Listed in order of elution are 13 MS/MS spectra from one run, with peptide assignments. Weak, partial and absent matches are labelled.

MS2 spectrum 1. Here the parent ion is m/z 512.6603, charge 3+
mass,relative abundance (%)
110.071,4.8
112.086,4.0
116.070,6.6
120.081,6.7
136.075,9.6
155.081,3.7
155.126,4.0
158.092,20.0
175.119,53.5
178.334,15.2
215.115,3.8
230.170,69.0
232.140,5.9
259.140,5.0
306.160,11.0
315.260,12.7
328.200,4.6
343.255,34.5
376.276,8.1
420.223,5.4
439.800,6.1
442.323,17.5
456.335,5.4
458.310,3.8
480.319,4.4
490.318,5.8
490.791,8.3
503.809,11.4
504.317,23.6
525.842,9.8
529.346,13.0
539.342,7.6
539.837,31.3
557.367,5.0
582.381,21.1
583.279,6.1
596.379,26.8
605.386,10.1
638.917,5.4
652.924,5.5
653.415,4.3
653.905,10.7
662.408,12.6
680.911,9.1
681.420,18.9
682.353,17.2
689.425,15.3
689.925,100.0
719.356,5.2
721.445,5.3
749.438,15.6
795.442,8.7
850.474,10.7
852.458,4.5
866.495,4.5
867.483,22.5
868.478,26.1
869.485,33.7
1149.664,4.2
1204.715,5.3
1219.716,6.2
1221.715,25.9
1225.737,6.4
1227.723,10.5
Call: [+229.1629]-KYK[+229.1629]EALLGR
Est. probability: 80%
Lower-ranked matches: K[+229.1629]YK[+229.1629]EALLGR [5%]
Fragment matches (top candidate):
y1	175.119
y2	232.140
y4	458.310
y5	529.346
b3++	439.800
b4++	504.317
b5++	539.837
b6++	596.379
b7++	652.924
y1-NH3	158.092
y2-NH3	215.115
y3-NH3	328.200
imm. R-NH3	112.086
imm. Y	136.075
intact tag	230.170

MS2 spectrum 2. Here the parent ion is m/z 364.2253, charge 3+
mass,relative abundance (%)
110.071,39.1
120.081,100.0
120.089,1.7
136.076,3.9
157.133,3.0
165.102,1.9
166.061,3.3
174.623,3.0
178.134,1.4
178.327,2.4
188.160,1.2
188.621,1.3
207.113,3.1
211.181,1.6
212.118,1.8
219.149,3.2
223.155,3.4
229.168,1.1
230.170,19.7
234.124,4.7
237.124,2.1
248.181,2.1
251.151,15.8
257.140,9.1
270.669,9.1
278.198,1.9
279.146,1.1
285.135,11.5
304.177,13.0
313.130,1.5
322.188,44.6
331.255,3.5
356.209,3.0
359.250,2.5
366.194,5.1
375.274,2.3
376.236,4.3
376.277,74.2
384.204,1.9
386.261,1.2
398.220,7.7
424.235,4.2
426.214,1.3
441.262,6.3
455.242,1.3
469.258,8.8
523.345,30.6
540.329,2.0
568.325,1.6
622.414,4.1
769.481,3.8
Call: ALHFVFK[+229.1629]
Est. probability: 90%
Lower-ranked matches: none close
Modifications: a TMT 6/10/11-plex tag on K7 | Molecular formula: C52[13C]4H84N11[15N]O10
Fragment matches:
y1	376.277
y2	523.345
y3	622.414
y4	769.481
b3	322.188
b4	469.258
b5	568.325
y1-NH3	359.250
b3-H2O	304.177
a2	157.133
a4	441.262
a5	540.329
int LH-CO	223.155
int LH	251.151
int HF-CO	257.140
int HF	285.135
int HFV	384.204
int LHF	398.220
imm. H	110.071
imm. F	120.081
intact tag	230.170

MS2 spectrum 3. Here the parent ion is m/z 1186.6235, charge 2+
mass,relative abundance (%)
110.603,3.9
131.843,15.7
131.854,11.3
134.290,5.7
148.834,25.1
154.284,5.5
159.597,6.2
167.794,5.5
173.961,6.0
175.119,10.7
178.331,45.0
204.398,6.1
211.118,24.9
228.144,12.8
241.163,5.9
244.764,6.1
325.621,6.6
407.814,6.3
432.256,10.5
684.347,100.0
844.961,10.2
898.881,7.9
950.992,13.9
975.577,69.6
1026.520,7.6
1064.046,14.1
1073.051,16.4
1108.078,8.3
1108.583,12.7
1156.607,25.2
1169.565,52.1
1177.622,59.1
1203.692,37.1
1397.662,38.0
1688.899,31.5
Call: ARPFPDGLAEDIDK[+229.1629]GEVSAR
Est. probability: 90%
Lower-ranked matches: none close
Modifications: a TMT 6/10/11-plex tag on K14 | Molecular formula: C100[13C]4H167N28[15N]O34
Fragment matches:
y1	175.119
y4	432.256
y7	975.577
y9	1203.692
y14	1688.899
y14++	844.961
y16++	950.992
y18++	1073.051
b2	228.144
b6	684.347
b11	1169.565
b13	1397.662
b18++	1064.046
b2-NH3	211.118
precursor-H2O++	1177.622

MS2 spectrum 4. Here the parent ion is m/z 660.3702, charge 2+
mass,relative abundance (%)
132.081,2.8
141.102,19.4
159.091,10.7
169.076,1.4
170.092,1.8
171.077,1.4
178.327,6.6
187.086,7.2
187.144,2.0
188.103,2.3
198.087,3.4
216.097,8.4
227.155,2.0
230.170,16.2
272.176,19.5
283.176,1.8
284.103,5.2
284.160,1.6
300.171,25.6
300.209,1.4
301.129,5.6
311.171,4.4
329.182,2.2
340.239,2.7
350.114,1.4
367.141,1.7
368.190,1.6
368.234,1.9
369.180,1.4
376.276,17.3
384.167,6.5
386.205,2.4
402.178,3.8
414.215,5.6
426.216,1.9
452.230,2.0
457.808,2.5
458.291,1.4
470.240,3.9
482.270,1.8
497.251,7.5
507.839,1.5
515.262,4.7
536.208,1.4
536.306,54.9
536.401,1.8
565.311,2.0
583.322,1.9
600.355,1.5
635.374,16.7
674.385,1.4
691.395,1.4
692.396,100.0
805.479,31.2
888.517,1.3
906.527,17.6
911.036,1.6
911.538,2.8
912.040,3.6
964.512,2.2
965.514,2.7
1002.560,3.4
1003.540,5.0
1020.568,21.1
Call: LWNTLGVC[+57.0215]K[+229.1629]
Est. probability: 99%
Lower-ranked matches: none close
Modifications: carbamidomethylation on C8 and a TMT 6/10/11-plex tag on K9 | Molecular formula: C57[13C]4H99N14[15N]O15S
Fragment matches:
y1	376.276
y2	536.306
y3	635.374
y4	692.396
y5	805.479
y6	906.527
y7	1020.568
b2	300.171
b3	414.215
b4	515.262
y4-H2O	674.385
y6-H2O	888.517
y7-H2O	1002.560
y7-NH3	1003.540
b4-H2O	497.251
a2	272.176
int NT-CO	188.103
int NT-H2O	198.087
int NT	216.097
int WN	301.129
int NTL-H2O	311.171
int NTL	329.182
int WNT-H2O	384.167
int NTLG	386.205
int WNT	402.178
imm. W	159.091
intact tag	230.170

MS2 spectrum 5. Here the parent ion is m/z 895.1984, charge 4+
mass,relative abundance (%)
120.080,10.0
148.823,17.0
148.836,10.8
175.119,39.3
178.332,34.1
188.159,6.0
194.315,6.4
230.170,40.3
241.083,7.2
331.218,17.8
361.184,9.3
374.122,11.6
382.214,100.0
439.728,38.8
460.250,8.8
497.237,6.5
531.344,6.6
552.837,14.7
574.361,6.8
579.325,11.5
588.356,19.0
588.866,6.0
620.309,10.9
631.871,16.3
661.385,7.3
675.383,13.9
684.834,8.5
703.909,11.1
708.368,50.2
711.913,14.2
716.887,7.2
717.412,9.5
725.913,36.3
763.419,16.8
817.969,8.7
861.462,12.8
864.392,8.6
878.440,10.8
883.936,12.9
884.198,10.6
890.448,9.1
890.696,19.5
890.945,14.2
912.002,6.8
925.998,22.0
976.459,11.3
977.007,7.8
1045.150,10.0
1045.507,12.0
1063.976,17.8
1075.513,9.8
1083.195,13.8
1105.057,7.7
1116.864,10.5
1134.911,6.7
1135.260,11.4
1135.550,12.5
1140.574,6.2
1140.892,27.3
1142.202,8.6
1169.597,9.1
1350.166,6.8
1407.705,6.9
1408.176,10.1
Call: [+229.1629]-TISSEK[+229.1629]ASSTPSSETQEEFVDDFRVGER via the M+1 peak
Est. probability: 99%
Lower-ranked matches: none close
Modifications: a TMT 6/10/11-plex tag on the N-terminus and a TMT 6/10/11-plex tag on K6 | Molecular formula: C146[13C]8H244N38[15N]2O57
Fragment matches:
y1	175.119
y3	361.184
y4	460.250
y6	763.419
y6++	382.214
y7	878.440
y7++	439.728
y8++	497.237
y10++	620.309
y11++	684.834
y18++	1063.976
y26+++	1045.150
b1	331.218
b3	531.344
b6++	552.837
b7++	588.356
b8++	631.871
b9++	675.383
b10++	725.913
b12++	817.969
b13++	861.462
b14++	925.998
b17++	1105.057
b18++	1169.597
b21++	1350.166
b22++	1407.705
b27+++	1134.911
y8-NH3	976.459
y9-NH3	1075.513
b10-NH3++	717.412
precursor-H2O++++	890.448
precursor-NH3++++	890.696
imm. F	120.080
intact tag	230.170
precursor-NH3++++ isotope	890.945

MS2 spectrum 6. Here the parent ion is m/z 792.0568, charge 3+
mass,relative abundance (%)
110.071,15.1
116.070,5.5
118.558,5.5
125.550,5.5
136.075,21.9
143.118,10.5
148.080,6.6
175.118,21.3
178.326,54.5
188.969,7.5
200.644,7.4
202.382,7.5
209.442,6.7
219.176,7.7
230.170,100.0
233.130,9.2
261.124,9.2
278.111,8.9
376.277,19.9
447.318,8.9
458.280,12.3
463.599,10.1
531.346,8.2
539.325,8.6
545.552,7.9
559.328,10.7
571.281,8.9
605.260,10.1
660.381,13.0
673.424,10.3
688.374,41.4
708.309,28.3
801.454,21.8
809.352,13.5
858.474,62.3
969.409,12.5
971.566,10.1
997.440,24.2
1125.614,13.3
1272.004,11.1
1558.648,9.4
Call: [+229.1629]-SLEEIGIQNYSTTSSC[+57.0215]QAR via the M+1 peak
Est. probability: 99%
Lower-ranked matches: none close
Modifications: a TMT 6/10/11-plex tag on the N-terminus and carbamidomethylation on C16 | Molecular formula: C95[13C]4H162N27[15N]O37S
Fragment matches:
y1	175.118
y6	708.309
y7	809.352
y9	997.440
b3	559.328
b4	688.374
b5	801.454
b6	858.474
b7	971.566
imm. Y	136.075
intact tag	230.170

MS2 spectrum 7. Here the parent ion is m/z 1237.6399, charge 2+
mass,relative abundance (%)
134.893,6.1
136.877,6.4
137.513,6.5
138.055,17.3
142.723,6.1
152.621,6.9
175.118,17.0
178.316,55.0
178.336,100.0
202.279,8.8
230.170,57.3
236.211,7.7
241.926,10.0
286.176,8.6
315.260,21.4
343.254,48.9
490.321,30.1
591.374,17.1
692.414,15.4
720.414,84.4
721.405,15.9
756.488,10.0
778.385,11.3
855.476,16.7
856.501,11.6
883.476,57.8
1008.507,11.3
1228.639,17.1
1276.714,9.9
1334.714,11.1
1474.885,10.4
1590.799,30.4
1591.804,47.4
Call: [+229.1629]-LFTEYPC[+57.0215]GSGNVYAGVLAVAR via the M+1 peak
Est. probability: 90%
Lower-ranked matches: none close
Modifications: a TMT 6/10/11-plex tag on the N-terminus and carbamidomethylation on C7 | Molecular formula: C109[13C]4H174N27[15N]O32S
Fragment matches:
y1	175.118
y13	1276.714
y16	1590.799
b1	343.254
b2	490.321
b3	591.374
b4	720.414
b5	883.476
a1	315.260
a4	692.414
a5	855.476
precursor-NH3++	1228.639
intact tag	230.170
y16 isotope	1591.804

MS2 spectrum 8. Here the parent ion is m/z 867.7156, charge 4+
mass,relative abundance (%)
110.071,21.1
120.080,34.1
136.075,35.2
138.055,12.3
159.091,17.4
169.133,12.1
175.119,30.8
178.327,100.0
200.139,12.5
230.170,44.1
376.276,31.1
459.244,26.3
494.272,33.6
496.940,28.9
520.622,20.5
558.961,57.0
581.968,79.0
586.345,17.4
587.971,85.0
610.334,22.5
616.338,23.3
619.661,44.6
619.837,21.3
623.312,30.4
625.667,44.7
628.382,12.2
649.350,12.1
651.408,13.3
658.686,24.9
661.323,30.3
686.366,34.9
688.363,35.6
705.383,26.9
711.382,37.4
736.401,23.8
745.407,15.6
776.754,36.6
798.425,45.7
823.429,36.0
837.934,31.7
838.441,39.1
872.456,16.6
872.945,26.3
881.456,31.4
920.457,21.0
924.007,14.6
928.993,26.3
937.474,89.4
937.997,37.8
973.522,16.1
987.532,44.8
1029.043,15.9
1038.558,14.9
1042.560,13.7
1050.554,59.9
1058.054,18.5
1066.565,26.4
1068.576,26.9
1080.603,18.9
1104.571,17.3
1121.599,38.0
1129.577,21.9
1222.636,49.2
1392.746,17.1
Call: [+229.1629]-AMNDGK[+229.1629]YHLADSLVTGITALNSIEGVYR via the M+1 peak
Est. probability: 99%
Lower-ranked matches: none close
Modifications: a TMT 6/10/11-plex tag on the N-terminus and a TMT 6/10/11-plex tag on K6 | Molecular formula: C147[13C]8H250N38[15N]2O47S
Fragment matches:
y1	175.119
y4	494.272
y5	623.312
y6	736.401
y7	823.429
y8	937.474
y9	1050.554
y10	1121.599
y11	1222.636
y13	1392.746
b4	661.323
b7++	619.837
b8++	688.363
b8+++	459.244
b9+++	496.940
b10+++	520.622
b11++	837.934
b11+++	558.961
b12++	881.456
b12+++	587.971
b13++	937.997
b13+++	625.667
b14++	987.532
b14+++	658.686
b16++	1066.565
b16+++	711.382
y8-NH3	920.457
y10-NH3	1104.571
b12-H2O++	872.456
b12-NH3++	872.945
b13-H2O++	928.993
b15-H2O++	1029.043
b16-NH3++	1058.054
imm. H	110.071
imm. Y	136.075
intact tag	230.170
b11++ isotope	838.441

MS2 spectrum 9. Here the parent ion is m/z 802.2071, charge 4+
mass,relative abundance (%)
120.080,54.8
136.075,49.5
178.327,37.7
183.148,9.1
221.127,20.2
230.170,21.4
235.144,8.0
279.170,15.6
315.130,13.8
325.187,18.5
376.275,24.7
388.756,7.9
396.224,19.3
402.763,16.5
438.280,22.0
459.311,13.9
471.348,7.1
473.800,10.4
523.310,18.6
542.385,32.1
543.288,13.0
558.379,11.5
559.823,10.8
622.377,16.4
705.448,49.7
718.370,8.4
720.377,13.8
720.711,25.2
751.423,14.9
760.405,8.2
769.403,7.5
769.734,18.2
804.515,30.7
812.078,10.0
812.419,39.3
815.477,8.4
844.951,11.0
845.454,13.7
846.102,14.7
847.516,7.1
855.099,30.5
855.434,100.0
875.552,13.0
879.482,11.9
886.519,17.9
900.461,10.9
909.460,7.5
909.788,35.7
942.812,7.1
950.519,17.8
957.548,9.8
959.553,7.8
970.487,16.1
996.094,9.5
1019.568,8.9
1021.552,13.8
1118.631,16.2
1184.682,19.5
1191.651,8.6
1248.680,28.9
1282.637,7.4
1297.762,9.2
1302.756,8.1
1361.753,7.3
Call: K[+229.1629]LAYVAAGDLAPINAFIGGLAAQEVM[+15.9949]K[+229.1629]
Est. probability: 98%
Lower-ranked matches: none close
Modifications: a TMT 6/10/11-plex tag on K1, oxidation on M26 and a TMT 6/10/11-plex tag on K27 | Molecular formula: C141[13C]8H243N33[15N]2O40S
Fragment matches:
y1	376.275
y2	523.310
y3	622.377
y4	751.423
y5	879.482
y6	950.519
y7	1021.552
y9	1191.651
y10	1248.680
y11	1361.753
b2	471.348
b3	542.385
b4	705.448
b5	804.515
b5++	402.763
b6	875.552
b6++	438.280
b7++	473.800
b9	1118.631
b9++	559.823
b11	1302.756
y2-CH4SO	459.311
y3-CH4SO	558.379
y5-CH4SO	815.477
y6-CH4SO	886.519
y7-CH4SO	957.548
y10-CH4SO	1184.682
y11-CH4SO	1297.762
int AAGD	315.130
int PIN	325.187
int APIN	396.224
int PINAF	543.288
imm. F	120.080
imm. Y	136.075
intact tag	230.170

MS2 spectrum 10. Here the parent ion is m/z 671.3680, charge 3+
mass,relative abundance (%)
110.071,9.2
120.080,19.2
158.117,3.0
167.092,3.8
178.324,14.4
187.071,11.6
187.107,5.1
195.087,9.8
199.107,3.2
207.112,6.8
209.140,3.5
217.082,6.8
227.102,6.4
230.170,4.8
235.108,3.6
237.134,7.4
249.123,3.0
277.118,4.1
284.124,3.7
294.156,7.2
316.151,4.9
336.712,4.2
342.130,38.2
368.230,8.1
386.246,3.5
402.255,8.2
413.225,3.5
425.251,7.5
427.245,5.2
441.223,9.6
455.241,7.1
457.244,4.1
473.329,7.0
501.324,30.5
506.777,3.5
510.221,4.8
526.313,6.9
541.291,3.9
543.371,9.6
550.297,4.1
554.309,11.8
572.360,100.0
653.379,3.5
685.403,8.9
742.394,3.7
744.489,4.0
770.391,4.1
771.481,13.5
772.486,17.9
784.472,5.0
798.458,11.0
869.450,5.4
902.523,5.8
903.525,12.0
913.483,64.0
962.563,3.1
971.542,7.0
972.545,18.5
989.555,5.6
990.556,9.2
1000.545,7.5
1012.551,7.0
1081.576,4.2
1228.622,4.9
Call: [+229.1629]-ATVAPEDVSEVIFGHVL
Est. probability: 99%
Lower-ranked matches: none close
Modifications: a TMT 6/10/11-plex tag on the N-terminus | Molecular formula: C89[13C]4H147N20[15N]O28
Fragment matches:
y3	368.230
y4	425.251
y6	685.403
y7	784.472
y9	1000.545
b2	402.255
b3	501.324
b4	572.360
b6	798.458
b7	913.483
b8	1012.551
b10	1228.622
b9-H2O	1081.576
a3	473.329
int GH-CO	167.092
int VS	187.107
int GH	195.087
int PE-CO	199.107
int HV-CO	209.140
int SE	217.082
int PE	227.102
int HV	237.134
int GHV	294.156
int VSE	316.151
int PED	342.130
int FGHV	441.223
int IFGH	455.241
imm. H	110.071
imm. F	120.080
intact tag	230.170

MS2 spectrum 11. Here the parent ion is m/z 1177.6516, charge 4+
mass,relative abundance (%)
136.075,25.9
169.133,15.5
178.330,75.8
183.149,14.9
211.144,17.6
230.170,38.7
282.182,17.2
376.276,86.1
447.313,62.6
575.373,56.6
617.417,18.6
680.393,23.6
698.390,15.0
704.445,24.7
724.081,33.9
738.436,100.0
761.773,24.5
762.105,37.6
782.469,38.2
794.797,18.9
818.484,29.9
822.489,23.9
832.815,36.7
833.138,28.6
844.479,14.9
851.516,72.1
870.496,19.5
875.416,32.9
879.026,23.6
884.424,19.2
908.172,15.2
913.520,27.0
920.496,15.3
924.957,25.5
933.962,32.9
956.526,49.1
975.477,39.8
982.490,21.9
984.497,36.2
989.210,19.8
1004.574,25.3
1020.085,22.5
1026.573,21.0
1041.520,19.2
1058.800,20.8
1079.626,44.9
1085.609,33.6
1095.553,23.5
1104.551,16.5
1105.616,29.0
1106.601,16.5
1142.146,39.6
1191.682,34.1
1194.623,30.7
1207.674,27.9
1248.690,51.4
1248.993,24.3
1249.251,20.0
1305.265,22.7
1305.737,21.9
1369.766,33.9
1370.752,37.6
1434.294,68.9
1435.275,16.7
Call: [+229.1629]-RIPADTFAALK[+229.1629]NPNAMLVNLEEPLASTYQDILYQAK[+229.1629] via the M+1 peak
Est. probability: 99%
Lower-ranked matches: none close
Modifications: a TMT 6/10/11-plex tag on the N-terminus, a TMT 6/10/11-plex tag on K11 and a TMT 6/10/11-plex tag on K36 | Molecular formula: C205[13C]12H348N49[15N]3O61S
Fragment matches:
y1	376.276
y2	447.313
y3	575.373
y4	738.436
y5	851.516
y7	1079.626
y8	1207.674
y9	1370.752
y14++	920.496
b5	782.469
b12++	879.026
b15++	1020.085
b15+++	680.393
b16++	1085.609
b16+++	724.081
b17++	1142.146
b17+++	761.773
b18++	1191.682
b18+++	794.797
b19++	1248.690
b19+++	832.815
b20++	1305.265
b20+++	870.496
b21++	1369.766
b21+++	913.520
b22++	1434.294
b22+++	956.526
b24+++	1026.573
int IP-CO	183.149
int IP	211.144
int IPA	282.182
imm. Y	136.075
intact tag	230.170
b17+++ isotope	762.105

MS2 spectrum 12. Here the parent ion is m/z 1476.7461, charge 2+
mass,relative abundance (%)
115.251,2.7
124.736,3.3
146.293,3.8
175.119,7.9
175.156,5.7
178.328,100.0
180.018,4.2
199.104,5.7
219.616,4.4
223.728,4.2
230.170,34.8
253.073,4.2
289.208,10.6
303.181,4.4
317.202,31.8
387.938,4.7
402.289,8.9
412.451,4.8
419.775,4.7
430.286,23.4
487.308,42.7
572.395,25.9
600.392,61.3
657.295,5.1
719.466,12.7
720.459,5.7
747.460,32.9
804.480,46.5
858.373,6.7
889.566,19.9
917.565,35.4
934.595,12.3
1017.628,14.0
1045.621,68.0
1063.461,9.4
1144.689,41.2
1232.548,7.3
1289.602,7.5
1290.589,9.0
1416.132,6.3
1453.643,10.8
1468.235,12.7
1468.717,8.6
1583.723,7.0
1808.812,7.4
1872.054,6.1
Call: [+229.1629]-SLGLFGLQVPEEYGGLGFSNTMYSR via the M+1 peak
Est. probability: 98%
Lower-ranked matches: none close
Modifications: a TMT 6/10/11-plex tag on the N-terminus | Molecular formula: C131[13C]4H204N31[15N]O40S
Fragment matches:
y1	175.119
y5	657.295
y7	858.373
y12	1289.602
b1	317.202
b2	430.286
b3	487.308
b4	600.392
b5	747.460
b6	804.480
b7	917.565
b8	1045.621
b9	1144.689
a1	289.208
a2	402.289
a4	572.395
a5	719.466
a7	889.566
a8	1017.628
intact tag	230.170

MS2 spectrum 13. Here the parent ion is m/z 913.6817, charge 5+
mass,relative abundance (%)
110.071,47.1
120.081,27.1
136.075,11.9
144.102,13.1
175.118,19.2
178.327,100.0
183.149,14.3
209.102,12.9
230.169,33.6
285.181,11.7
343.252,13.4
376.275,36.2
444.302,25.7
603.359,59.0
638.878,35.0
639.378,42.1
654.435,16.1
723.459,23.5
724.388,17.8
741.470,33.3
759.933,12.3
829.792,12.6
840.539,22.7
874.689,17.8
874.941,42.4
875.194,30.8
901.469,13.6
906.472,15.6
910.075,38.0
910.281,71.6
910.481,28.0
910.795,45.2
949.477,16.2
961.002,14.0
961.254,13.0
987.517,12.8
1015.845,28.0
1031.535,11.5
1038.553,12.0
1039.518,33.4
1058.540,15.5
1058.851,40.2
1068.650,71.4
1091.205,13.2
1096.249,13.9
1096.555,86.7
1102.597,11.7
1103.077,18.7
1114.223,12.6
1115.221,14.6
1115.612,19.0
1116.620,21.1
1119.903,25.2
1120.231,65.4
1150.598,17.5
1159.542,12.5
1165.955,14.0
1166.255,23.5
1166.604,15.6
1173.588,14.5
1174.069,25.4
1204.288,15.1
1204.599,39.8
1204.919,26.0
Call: [+229.1629]-LTPISVLDHALESLDNLRPGDC[+57.0215]IVC[+57.0215]FSK[+229.1629]NDIYSVSR via the M+2 peak
Est. probability: 75%
Lower-ranked matches: [+229.1629]-LTPISVLDHALESLDNLRPGDC[+57.0215]IVC[+57.0215]FSK[+229.1629]N[+0.9840]DIYSVSR via the M+1 peak [10%]
Fragment matches (top candidate):
y1	175.118
y6	724.388
y16++	1096.555
y18++	1173.588
y25+++	1058.540
y27+++	1119.903
b1	343.252
b2	444.302
b4	654.435
b5	741.470
b6	840.539
b8	1068.650
b9++	603.359
b10++	638.878
b12++	759.933
b5-H2O	723.459
imm. H	110.071
imm. F	120.081
imm. Y	136.075
intact tag	230.169
b10++ isotope	639.378
y27+++ isotope	1120.231

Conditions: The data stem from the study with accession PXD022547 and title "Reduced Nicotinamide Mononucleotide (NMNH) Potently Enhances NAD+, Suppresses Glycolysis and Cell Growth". Organism: Homo sapiens. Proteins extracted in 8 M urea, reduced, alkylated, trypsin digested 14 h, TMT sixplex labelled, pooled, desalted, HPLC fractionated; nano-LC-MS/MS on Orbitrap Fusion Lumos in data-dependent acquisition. Experimental condition: material: cultured cells. The digesting enzyme was trypsin. Instrument and fragmentation method: Orbitrap Fusion Lumos, HCD.